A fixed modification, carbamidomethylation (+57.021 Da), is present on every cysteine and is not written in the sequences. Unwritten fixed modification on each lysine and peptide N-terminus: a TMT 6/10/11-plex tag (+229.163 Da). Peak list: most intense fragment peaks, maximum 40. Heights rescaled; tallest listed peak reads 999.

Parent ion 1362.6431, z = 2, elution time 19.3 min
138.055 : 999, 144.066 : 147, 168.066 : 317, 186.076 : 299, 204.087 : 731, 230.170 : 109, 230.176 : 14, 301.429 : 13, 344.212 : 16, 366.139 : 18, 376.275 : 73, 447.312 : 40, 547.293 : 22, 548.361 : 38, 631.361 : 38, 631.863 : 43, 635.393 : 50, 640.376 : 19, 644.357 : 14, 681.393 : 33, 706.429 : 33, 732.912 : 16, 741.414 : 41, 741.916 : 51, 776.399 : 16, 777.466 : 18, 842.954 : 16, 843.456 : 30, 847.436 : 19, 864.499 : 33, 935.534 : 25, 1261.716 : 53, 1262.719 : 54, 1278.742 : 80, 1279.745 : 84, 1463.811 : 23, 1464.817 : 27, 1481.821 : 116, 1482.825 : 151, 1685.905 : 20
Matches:
1. NASAASTAK carrying about 1445 Da of N-glycan of unsettled composition, taking the precursor as the M+1 isotope peak | 90%
Peak labels: 138.055 HexNAc fragment oxonium | 144.066 HexNAc fragment oxonium | 168.066 HexNAc-2H2O oxonium | 186.076 HexNAc-H2O oxonium | 204.087 HexNAc oxonium | 230.170 intact tag | 344.212 b1 | 366.139 HexHexNAc oxonium | 376.275 y1 | 447.312 y2 | 548.361 y3 | 635.393 y4 | 644.357 b5 | 706.429 y5 | 741.414 Y1^2 | 741.916 Y1^2 iso1 | 777.466 y6 | 842.954 Y2^2 | 843.456 Y2^2 iso1 | 864.499 y7 | 935.534 y8 | 1278.742 Y0 | 1279.745 Y0 iso1 | 1481.821 Y1 | 1482.825 Y1 iso1

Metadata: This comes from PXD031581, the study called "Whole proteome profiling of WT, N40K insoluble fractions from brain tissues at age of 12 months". Species of origin: Mus musculus. Sample details: run type: fraction series; material: hippocampus; time: 12 months of age; extract: RIPA-insoluble fraction (8 M urea, 2% SDS); tmt mix: wild type and N40K transgenic; fraction: 34. Digest: trypsin. Instrument and fragmentation method: Q Exactive HF, HCD.